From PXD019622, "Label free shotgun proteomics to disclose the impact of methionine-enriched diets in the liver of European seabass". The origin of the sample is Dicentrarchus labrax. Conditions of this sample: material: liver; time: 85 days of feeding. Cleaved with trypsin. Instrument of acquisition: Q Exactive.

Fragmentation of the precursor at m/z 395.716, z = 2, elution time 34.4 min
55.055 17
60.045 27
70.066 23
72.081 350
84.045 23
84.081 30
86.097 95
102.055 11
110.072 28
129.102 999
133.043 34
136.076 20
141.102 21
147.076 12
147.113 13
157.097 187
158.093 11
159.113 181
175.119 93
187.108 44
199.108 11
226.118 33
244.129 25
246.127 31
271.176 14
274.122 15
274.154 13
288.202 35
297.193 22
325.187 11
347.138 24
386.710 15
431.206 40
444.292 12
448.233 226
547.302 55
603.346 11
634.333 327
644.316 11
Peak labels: 175.12 -> y1 +R, 288.20 -> y2 +L, 448.23 -> y3 +C(cam), 547.30 -> y4 +V, 274.15 -> y4^2, 634.33 -> y5 +S, 157.10 -> b2 +GV, 244.13 -> b3 +S, 158.09 -> y1-NH3, 271.18 -> y2-NH3, 431.21 -> y3-NH3, 226.12 -> b3-H2O, 325.19 -> b4-H2O, 129.10 -> a2, 386.71 -> precursor-H2O^2, 159.11 -> int VS-CO, 187.11 -> int VS, 246.13 -> int C(cam)L-CO, 274.12 -> int C(cam)L, 347.14 -> int SVC(cam), 60.05 -> imm(S), 72.08 -> imm(V), 86.10 -> imm(L/I), 133.04 -> imm(C(cam))
Interpretation: GVSVC(cam)LR, 0.99
Modifications: carbamidomethylation on C5
Intensity explained: 92%
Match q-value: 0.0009
Precursor neutral mass: 789.417 Da